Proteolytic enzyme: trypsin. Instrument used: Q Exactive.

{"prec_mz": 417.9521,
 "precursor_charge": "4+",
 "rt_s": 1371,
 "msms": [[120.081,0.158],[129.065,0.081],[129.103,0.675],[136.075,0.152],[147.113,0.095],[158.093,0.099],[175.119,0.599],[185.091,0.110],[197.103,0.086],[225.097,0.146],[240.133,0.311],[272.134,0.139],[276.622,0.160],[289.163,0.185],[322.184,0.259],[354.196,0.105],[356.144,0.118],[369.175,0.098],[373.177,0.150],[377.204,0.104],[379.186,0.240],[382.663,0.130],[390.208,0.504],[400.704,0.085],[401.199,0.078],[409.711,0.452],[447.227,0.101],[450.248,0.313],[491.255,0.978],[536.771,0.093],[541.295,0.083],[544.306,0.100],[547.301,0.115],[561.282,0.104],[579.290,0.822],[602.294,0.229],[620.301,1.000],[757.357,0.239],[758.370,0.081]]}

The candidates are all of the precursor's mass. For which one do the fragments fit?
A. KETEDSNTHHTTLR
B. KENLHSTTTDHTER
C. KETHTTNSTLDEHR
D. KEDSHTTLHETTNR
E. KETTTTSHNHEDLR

It's D: KEDSHTTLHETTNR. Matching b and y ions: 2 for A, 1 for B, 1 for C, 9 for D and 2 for E.

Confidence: high, 99%
Fragment matches:
158.093 → y1-NH3
175.119 → y1
197.103 → internal SH-CO
225.097 → internal SH
240.133 → b2-H2O
272.134 → y2-NH3
289.163 → y2
356.144 → b3-NH3
373.177 → b3
379.186 → y6^2+
390.208 → y3
491.255 → y4
536.771 → y9^2+
602.294 → y5-H2O
620.301 → y5
757.357 → y6